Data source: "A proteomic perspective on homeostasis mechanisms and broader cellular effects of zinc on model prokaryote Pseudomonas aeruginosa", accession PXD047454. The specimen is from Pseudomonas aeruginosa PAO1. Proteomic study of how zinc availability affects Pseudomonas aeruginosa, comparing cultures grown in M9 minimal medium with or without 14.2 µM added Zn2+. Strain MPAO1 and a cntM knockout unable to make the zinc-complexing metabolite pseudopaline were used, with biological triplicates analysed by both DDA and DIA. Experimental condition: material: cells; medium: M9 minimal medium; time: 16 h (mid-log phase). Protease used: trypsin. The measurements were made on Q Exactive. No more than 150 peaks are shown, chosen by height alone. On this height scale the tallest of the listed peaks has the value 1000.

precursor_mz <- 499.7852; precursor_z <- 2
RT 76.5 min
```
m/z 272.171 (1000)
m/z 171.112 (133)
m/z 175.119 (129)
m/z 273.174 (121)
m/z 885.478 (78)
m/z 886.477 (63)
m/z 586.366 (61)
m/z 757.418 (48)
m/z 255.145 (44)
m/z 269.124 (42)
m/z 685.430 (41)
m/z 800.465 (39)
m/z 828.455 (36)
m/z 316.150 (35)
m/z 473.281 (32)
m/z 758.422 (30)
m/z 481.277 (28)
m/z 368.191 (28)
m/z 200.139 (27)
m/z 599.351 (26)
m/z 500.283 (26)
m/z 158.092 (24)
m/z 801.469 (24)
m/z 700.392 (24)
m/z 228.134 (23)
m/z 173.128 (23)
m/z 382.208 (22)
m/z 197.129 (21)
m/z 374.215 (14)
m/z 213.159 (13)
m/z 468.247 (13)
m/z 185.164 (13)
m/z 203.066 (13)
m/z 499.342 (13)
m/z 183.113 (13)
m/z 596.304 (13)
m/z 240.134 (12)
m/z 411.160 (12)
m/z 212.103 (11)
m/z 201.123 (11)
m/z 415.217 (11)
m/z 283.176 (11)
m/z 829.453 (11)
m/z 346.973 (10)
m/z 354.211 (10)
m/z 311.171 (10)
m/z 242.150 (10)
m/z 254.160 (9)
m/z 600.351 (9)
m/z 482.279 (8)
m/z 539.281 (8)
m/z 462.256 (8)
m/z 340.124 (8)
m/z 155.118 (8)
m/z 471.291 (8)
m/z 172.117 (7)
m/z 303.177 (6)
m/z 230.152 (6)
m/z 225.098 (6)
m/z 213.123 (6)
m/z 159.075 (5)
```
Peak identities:
mz,ion
175.119,y1
272.171,y2
599.351,y5
700.392,y6
757.418,y7
828.455,y8
885.478,y9
171.112,b2
242.150,b3
158.092,y1-NH3
254.160,y2-H2O
255.145,y2-NH3
382.208,b5-H2O
481.277,b6-H2O
159.075,internal GT
173.128,internal TV-CO
183.113,internal TV-H2O
185.164,internal VL-CO
201.123,internal TV
213.159,internal VL
172.117,b2 isotope
273.174,y2 isotope
482.279,b6-H2O isotope
600.351,y5 isotope
758.422,y7 isotope
829.453,y8 isotope
886.477,y9 isotope
Candidate peptides:
1. IGAGTVLDPR, probability 99%
PTMs: none; Molecular formula: C43H75N13O14; Calculated monoisotopic mass: 997.5556 Da; Explained intensity: 76%; Cleavages seen: 7 of 9; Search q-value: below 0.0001; From protein: 2-dehydro-3-deoxy-phosphogluconate aldolase (eda, O68283); Observed mass: 997.556 Da